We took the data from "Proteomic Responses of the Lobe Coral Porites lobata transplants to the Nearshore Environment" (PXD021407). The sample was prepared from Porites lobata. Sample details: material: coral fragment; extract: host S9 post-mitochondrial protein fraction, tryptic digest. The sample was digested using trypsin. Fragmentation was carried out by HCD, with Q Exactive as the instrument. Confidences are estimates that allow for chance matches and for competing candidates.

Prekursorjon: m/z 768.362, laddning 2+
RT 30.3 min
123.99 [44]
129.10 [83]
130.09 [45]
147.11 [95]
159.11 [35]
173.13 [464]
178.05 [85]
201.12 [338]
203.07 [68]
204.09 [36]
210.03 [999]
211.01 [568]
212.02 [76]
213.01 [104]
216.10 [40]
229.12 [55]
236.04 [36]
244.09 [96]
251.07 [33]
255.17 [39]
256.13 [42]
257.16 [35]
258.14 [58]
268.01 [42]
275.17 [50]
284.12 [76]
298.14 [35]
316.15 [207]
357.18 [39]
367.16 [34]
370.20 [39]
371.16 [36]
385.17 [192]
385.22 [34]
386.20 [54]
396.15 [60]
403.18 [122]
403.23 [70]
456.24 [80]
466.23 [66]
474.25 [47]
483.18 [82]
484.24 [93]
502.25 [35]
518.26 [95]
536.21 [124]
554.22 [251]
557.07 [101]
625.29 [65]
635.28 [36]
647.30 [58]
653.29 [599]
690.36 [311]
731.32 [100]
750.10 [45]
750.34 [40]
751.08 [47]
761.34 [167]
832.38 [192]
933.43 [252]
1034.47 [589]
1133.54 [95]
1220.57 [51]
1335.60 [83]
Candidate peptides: {"SLDSVTTANEDQQK": "very high"}
Chemical formula: C61H102N18O28 | Bond coverage: 12 of 13 | Protein: Heat shock protein 60 (PLOB_00041239, A0ABN8PBM7) | Species: Porites lobata | Residues the ladder does not order: S1-L2
Marked peaks:
123.99 [44] = none
129.10 [83] = y1-H2O
130.09 [45] = y1-NH3
147.11 [95] = y1
159.11 [35] = none
173.13 [464] = a2
178.05 [85] = none
201.12 [338] = b2
203.07 [68] = internal DS
204.09 [36] = none
210.03 [999] = none
211.01 [568] = none
212.02 [76] = none
213.01 [104] = none
216.10 [40] = internal NE-CO
229.12 [55] = internal LD
236.04 [36] = none
244.09 [96] = internal NE
251.07 [33] = none
255.17 [39] = none
256.13 [42] = none
257.16 [35] = y2-H2O
258.14 [58] = y2-NH3
268.01 [42] = none
275.17 [50] = y2
284.12 [76] = none
298.14 [35] = b3-H2O
316.15 [207] = b3
357.18 [39] = none
367.16 [34] = none
370.20 [39] = none
371.16 [36] = none
385.17 [192] = b4-H2O
385.22 [34] = y3-H2O
386.20 [54] = y3-NH3
396.15 [60] = none
403.18 [122] = b4
403.23 [70] = y3
456.24 [80] = none
466.23 [66] = none
474.25 [47] = a5
483.18 [82] = none
484.24 [93] = b5-H2O
502.25 [35] = b5
518.26 [95] = y4
536.21 [124] = none
554.22 [251] = none
557.07 [101] = none
625.29 [65] = none
635.28 [36] = none
647.30 [58] = y5
653.29 [599] = none
690.36 [311] = none
731.32 [100] = none
750.10 [45] = none
750.34 [40] = none
751.08 [47] = none
761.34 [167] = y6
832.38 [192] = y7
933.43 [252] = y8
1034.47 [589] = y9
1133.54 [95] = y10
1220.57 [51] = y11
1335.60 [83] = y12